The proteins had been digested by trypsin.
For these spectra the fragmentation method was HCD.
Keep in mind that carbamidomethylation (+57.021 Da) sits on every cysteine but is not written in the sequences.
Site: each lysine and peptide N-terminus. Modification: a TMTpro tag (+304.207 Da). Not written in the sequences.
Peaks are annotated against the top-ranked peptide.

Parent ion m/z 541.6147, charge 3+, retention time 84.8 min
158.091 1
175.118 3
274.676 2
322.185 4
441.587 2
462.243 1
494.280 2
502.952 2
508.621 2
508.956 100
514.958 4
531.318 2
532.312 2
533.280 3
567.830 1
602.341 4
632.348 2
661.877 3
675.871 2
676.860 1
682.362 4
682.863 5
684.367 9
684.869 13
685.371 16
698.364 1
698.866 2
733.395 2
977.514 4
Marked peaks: 158.091 = y1-NH3, 175.118 = y1, 274.676 = b2++, 322.185 = y2, 462.243 = y4-H3PO4, 508.956 = precursor-H3PO4+++, 531.318 = b2-NH3, 532.312 = b7++, 533.280 = y5-H3PO4, 567.830 = b8++, 602.341 = b9-H3PO4++, 632.348 = y6-H3PO4, 675.871 = b10-H3PO4++, 733.395 = y7-H3PO4, 977.514 = y9-H3PO4
Suggested sequence: SRPFTVAAS[Phospho]FR (confidence 99%)
PTMs: phosphorylation on S9
Chemical formula: C64[13C]7H113N18[15N]2O21P
Calculated monoisotopic mass: 1621.8302 Da
Precursor error: -4.9 ppm
Intensity explained: 67%
Backbone bonds with an ion: 5 of 10
Observed mass: 1621.822 Da
Order not shown by the fragments: S1-R2, P3-A7